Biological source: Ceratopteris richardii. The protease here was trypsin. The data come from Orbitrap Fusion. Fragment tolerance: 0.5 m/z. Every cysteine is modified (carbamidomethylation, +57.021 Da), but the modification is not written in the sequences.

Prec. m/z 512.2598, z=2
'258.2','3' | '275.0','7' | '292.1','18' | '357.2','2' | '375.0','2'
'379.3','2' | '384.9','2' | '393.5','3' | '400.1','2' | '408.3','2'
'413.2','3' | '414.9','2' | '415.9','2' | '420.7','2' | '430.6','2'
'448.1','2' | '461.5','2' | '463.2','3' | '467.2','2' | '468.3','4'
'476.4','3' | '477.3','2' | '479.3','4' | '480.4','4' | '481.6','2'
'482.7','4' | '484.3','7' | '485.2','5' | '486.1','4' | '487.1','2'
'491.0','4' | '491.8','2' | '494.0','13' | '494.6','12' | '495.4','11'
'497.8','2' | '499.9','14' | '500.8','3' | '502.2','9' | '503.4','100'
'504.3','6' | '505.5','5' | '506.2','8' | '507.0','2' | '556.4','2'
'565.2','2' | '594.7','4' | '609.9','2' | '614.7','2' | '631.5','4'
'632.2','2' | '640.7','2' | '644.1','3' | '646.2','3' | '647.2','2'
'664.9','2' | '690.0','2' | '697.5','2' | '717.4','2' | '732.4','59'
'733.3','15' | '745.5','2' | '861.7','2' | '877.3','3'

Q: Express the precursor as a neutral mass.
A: Evaluating 2 × (m/z − 1.00728) gives 1022.505 Da.

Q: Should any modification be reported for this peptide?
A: No.

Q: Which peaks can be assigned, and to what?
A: {"y4": 502.2, "y6 +TE": 732.4, "b2 +YQ": 292.1, "b7": 877.3, "y2-NH3": 258.2, "prec-H2O++": 503.4, "y6 M+1": 733.3}

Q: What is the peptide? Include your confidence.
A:
- YQTENLQK - 0.99

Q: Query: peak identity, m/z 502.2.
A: m/z 502.2: y4, the last 4 residues (NLQK), charge 1+.

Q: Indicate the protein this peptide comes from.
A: NADP-dependent oxidoreductase domain-containing protein (KP509_10G068200, A0A8T2TYF3), residues 236 to 243; number of other genes with the same peptide: 5.

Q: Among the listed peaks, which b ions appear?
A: b2 and b7.